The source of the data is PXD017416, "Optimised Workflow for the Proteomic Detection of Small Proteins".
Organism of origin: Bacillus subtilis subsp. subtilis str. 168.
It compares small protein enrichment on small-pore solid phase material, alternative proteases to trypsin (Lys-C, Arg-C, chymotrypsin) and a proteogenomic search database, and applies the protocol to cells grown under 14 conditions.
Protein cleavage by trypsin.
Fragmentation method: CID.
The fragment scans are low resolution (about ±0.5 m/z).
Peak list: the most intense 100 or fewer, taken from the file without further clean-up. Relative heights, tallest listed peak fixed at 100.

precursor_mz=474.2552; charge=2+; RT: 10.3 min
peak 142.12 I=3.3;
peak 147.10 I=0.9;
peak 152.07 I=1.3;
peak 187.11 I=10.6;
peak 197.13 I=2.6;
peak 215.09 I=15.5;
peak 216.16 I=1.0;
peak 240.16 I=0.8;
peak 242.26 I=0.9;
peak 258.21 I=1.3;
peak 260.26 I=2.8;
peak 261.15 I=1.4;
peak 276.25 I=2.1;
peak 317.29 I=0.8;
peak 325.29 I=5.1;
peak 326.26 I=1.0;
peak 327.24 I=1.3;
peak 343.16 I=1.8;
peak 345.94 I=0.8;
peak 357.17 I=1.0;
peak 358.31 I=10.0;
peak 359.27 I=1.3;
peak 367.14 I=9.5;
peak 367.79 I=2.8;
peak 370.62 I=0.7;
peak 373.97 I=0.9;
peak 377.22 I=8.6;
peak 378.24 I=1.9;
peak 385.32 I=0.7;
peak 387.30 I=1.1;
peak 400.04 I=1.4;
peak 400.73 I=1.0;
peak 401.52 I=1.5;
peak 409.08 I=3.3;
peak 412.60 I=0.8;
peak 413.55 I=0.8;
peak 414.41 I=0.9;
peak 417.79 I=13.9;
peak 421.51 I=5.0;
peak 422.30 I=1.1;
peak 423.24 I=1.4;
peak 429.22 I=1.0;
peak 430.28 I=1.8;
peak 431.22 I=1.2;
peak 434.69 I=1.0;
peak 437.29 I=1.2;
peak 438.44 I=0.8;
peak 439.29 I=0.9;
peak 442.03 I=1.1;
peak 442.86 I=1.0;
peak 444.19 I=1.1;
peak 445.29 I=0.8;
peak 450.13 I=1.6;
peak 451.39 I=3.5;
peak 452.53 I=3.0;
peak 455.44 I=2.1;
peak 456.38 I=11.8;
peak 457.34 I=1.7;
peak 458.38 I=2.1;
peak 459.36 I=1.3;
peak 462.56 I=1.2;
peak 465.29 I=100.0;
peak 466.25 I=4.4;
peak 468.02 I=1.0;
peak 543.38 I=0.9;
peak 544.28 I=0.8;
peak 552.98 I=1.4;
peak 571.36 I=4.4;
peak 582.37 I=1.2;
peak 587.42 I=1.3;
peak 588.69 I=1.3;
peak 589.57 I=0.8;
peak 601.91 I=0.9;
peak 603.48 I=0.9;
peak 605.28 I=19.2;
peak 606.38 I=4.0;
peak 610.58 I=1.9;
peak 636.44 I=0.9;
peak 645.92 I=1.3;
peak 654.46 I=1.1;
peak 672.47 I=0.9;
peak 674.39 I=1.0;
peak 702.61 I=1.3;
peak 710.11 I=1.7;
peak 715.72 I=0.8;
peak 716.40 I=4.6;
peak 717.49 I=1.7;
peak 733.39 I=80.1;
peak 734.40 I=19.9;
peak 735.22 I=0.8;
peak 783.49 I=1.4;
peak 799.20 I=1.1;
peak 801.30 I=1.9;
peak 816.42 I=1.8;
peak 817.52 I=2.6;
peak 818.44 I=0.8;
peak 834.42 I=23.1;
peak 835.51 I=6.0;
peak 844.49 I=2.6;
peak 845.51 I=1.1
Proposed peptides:
* ITQEVTEK (very strong)
Modified residues: none | Precursor error: -1.3 ppm | Intensity explained: 74% | Protein match: ATP synthase gamma chain (atpG, P37810) | Residues: 179-186 | Protein's organism: Bacillus subtilis | Termini: one end was not made by the enzyme | Stretches of unproven order: E4-V5, E7-K8
Ion assignments: 187.11 -> a2, 197.13 -> b2-H2O, 215.09 -> b2, 276.25 -> y2, 325.29 -> b3-H2O, 358.31 -> y6-H2O++, 367.14 -> y6++, 377.22 -> y3, 378.24 -> y3 13C, 417.79 -> y7++, 458.38 -> y4-H2O, 465.29 -> prec-H2O++, 571.36 -> b5, 605.28 -> y5, 606.38 -> y5 13C, 716.40 -> y6-NH3, 717.49 -> y6-NH3 13C, 733.39 -> y6, 734.40 -> y6 13C, 817.52 -> y7-NH3, 818.44 -> y7-NH3 13C, 834.42 -> y7, 835.51 -> y7 13C